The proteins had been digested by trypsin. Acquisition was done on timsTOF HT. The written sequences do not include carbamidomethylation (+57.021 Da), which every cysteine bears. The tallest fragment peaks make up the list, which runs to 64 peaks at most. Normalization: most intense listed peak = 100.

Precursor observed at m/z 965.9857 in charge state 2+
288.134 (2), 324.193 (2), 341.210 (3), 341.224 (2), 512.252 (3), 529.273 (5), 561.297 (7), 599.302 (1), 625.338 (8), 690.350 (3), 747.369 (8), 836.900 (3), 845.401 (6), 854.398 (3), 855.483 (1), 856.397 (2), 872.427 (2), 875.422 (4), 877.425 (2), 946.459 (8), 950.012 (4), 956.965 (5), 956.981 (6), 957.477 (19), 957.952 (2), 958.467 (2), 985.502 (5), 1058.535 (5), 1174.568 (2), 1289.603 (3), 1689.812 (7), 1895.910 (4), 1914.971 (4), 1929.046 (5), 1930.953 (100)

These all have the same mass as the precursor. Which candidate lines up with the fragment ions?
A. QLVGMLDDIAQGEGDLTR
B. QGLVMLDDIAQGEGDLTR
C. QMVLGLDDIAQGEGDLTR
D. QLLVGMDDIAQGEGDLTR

Candidate A.

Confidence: 99%
Interpreted peaks: 1930.95 = precursor; 957.48 = precursor-NH3²⁺; 625.34 = b6-NH3; 946.46 = y9; 747.37 = y7; 561.30 = y5; 1689.81 = y16; 956.98 = precursor-H2O²⁺; 845.40 = y16²⁺; 985.50 = b9; 529.27 = b5; 875.42 = y8; 690.35 = y6; 854.40 = b8-H2O; 836.90 = y16-NH3²⁺; 512.25 = b5-NH3; 1289.60 = y12; 1174.57 = y11; 872.43 = b8; 341.22 = b3; 324.19 = b3-NH3